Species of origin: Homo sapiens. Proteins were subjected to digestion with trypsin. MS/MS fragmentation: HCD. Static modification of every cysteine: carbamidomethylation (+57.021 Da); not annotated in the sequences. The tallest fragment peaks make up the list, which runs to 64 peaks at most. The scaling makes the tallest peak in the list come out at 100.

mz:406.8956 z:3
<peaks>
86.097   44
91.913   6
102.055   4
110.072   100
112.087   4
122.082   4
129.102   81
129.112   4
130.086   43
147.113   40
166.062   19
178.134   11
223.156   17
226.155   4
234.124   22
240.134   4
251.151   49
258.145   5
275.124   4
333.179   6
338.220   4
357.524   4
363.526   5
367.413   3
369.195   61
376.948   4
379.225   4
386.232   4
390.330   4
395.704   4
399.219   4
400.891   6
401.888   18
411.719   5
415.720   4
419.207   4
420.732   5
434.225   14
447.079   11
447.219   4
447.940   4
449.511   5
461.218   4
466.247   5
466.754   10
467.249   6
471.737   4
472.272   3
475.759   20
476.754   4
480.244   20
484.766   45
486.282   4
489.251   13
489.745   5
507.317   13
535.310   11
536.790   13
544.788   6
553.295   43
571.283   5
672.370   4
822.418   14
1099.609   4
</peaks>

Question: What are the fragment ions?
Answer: imm L/I 86.10, imm E 102.06, imm H 110.07, imm R-NH3 112.09, y1-H2O 129.10, imm R 129.11, y1-NH3 130.09, y1 147.11, a2 223.16, b2 251.15, y2-H2O 258.15, y3 333.18, parent-H2O+++ 400.89, y7++ 420.73, y4 434.23, b8++ 472.27, y8-H2O++ 475.76, y8++ 484.77, a4 507.32, b4 535.31, b9++ 536.79, y9-NH3++ 544.79, y9++ 553.30, y5 571.28

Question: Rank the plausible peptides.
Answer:
1. LHQRIHTGEK | 90%

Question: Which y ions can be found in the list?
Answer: y1, y3, y4, y5, y7, y8 and y9.